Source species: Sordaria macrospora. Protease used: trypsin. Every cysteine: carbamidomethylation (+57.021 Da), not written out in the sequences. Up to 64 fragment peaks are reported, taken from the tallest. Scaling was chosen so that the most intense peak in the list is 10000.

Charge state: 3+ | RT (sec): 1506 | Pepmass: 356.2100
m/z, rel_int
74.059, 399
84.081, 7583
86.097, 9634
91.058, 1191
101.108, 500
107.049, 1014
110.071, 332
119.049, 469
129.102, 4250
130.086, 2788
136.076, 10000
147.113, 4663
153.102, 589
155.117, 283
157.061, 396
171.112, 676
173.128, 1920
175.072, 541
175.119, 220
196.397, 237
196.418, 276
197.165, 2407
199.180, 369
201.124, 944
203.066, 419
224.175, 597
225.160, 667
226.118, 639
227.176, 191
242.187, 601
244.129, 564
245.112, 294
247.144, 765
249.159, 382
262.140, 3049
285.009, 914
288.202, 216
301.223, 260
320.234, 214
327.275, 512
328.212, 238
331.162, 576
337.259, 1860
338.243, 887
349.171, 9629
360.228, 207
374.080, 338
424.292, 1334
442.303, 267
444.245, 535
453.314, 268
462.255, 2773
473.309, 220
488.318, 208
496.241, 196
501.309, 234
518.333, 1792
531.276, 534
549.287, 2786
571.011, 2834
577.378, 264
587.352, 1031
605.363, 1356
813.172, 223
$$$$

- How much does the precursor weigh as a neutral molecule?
  First m/z − 1.00728, then × 3: 1065.608 Da.

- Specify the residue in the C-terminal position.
  K (lysine).

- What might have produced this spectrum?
  KLLYSLSDK
Est. probability: 0.99

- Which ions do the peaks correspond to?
  y1^2 74.059 | imm(K-NH3) 84.081 | imm(L/I) 86.097 | a1 101.108 | y1-H2O 129.102 | y1-NH3 130.086 | imm(Y) 136.076 | y1 147.113 | SL-CO internal 173.128 | SD-CO internal 175.072 | LL-CO internal 199.180 | SL internal 201.124 | SD internal 203.066 | b2-H2O 224.175 | b2-NH3 225.160 | LL internal 227.176 | b2 242.187 | y2-H2O 244.129 | y2-NH3 245.112 | y2 262.140 | a3 327.275 | y3-H2O 331.162 | b3-H2O 337.259 | b3-NH3 338.243 | y3 349.171 | y4-H2O 444.245 | y4 462.255 | b4-NH3 501.309 | b4 518.333 | y5-H2O 531.276 | y5 549.287 | b5-H2O 587.352 | b5 605.363

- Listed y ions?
  y1, y2, y3, y4 and y5.

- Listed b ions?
  b2, b4 and b5.

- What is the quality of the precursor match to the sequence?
  Taking 356.2096 as the calculated m/z, the error equals +1.1 ppm.

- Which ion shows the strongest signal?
  Assignment for m/z 136.076: imm(Y), i.e. the immonium ion of tyrosine.